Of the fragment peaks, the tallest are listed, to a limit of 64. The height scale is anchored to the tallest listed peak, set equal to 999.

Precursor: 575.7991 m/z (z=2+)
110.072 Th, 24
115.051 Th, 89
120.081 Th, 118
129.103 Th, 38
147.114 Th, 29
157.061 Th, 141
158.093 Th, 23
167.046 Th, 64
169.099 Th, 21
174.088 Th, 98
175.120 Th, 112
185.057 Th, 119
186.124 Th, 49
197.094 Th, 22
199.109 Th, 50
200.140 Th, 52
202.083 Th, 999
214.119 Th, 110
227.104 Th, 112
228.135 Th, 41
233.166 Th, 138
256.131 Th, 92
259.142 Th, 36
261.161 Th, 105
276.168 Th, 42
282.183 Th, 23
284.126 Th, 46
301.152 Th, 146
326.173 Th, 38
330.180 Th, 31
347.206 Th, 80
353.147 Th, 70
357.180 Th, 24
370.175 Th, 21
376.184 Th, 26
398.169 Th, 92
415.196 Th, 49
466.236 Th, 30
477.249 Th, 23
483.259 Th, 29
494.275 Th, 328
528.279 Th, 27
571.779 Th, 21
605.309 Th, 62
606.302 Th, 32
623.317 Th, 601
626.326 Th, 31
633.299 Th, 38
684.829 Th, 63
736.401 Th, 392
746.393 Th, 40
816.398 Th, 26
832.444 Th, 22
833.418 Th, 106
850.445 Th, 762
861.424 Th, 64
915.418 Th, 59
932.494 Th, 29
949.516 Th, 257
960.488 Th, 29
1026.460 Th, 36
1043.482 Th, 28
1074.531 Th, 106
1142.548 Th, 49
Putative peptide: SNVNIEFATR (prob. 99%)
Calculated mass: 1149.5778 Da | Precursor error: +5.0 ppm | Intensity explained: 73% | Cleavages seen: 8 of 9 | Source protein: Non-selective voltage-gated ion channel 1 (POR1, P04840) | Position in protein: 215-224 | Taxon: Saccharomyces cerevisiae | Cleavage: one end was not made by the enzyme | Stretches of unproven order: S1-N2
Identified fragments: Imm-F = 120.08; y1-NH3 = 158.09; a2 = 174.09; y1 = 175.12; b2-NH3 = 185.06; NV-CO internal = 186.12; NI-CO internal = 200.14; b2 = 202.08; NV internal = 214.12; NI internal = 228.14; y2-NH3 = 259.14; y2 = 276.17; b3-NH3 = 284.13; b3 = 301.15; y3-NH3 = 330.18; y3 = 347.21; NIE internal = 357.18; b4-NH3 = 398.17; b4 = 415.20; y4-NH3 = 477.25; y4 = 494.28; b5 = 528.28; y5-H2O = 605.31; y5 = 623.32; y6 = 736.40; y7-H2O = 832.44; y7-NH3 = 833.42; y7 = 850.45; y8-NH3 = 932.49; y8 = 949.52

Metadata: The sample was sourced from Saccharomyces cerevisiae. The sample: material: mitochondria; genotype: fmp40 deletion; method: Orbitrap Exploris 480, DDA positive mode. Protease for the digest: trypsin. The technique used to fragment the peptides was HCD.